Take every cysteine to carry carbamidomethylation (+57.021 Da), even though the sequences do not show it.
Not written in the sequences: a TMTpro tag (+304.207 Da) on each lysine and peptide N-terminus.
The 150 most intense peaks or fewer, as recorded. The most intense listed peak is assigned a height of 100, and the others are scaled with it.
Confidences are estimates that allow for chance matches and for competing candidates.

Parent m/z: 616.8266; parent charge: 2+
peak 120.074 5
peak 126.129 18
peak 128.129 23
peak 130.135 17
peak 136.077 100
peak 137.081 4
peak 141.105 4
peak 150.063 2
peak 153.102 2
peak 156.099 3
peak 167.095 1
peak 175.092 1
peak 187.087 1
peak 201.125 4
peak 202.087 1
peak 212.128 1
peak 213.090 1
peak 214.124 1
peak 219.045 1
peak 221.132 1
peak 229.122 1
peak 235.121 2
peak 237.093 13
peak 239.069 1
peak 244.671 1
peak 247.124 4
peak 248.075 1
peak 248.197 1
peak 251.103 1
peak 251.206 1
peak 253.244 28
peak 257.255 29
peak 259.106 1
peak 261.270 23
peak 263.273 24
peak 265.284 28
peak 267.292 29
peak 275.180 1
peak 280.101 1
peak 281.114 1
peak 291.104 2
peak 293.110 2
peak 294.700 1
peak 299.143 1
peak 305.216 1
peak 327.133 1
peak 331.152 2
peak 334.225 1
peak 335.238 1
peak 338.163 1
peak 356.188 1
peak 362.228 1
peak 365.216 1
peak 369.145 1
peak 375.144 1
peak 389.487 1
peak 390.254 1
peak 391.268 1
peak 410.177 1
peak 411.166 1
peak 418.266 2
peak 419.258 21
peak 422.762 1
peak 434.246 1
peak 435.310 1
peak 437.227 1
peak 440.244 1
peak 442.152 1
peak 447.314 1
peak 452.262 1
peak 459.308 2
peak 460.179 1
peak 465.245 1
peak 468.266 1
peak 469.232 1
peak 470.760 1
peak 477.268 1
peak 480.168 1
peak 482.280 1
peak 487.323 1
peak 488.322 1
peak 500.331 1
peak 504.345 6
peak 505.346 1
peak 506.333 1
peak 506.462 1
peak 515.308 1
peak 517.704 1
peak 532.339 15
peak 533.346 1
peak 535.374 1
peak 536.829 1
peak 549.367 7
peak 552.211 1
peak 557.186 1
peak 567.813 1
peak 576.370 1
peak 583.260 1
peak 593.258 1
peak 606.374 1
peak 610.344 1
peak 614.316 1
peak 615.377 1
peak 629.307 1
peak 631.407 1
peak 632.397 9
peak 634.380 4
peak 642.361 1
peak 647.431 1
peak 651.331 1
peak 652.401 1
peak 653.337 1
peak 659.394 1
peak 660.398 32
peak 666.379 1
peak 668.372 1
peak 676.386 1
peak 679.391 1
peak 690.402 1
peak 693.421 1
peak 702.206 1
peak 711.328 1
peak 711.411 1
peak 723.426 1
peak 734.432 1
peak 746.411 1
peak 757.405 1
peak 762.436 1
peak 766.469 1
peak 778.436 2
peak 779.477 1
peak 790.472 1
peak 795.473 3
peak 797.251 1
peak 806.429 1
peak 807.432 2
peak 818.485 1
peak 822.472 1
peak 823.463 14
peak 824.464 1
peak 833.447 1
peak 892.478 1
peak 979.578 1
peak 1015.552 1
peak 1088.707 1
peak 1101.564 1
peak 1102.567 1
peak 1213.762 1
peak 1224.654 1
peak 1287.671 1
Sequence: NLQYYDI (good, 90%)
Chemical formula: C51[13C]7H86N10[15N]2O17 | Theoretical neutral mass: 1231.6409 Da | Backbone bonds with an ion: 6 of 6 | Specificity: one end was not made by the enzyme | Order not fixed by the main ion series: none
Assigned peaks: 126.129 -> reporter, 128.129 -> reporter, 130.135 -> reporter, 136.077 -> Y immonium, 137.081 -> Y immonium isotope, 229.122 -> y2-H2O, 247.124 -> y2, 305.216 -> intact tag, 327.133 -> internal YY, 391.268 -> a1, 419.258 -> b1, 504.345 -> a2, 505.346 -> a2 isotope, 515.308 -> b2-NH3, 532.339 -> b2, 533.346 -> b2 isotope, 632.397 -> a3, 660.398 -> b3, 806.429 -> b4-NH3, 823.463 -> b4, 824.464 -> b4 isotope, 1101.564 -> b6, 1102.567 -> b6 isotope

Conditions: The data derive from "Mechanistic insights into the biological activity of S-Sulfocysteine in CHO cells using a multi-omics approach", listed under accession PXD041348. The sample originates from Cricetulus griseus. Sample conditions: run type: fraction series; strain: CHO-K1 GS; material: cells; extract: tryptic peptides, high pH reversed-phase fraction; fraction: fraction 2. enzyme=trypsin. Spectra were acquired on timsTOF Pro.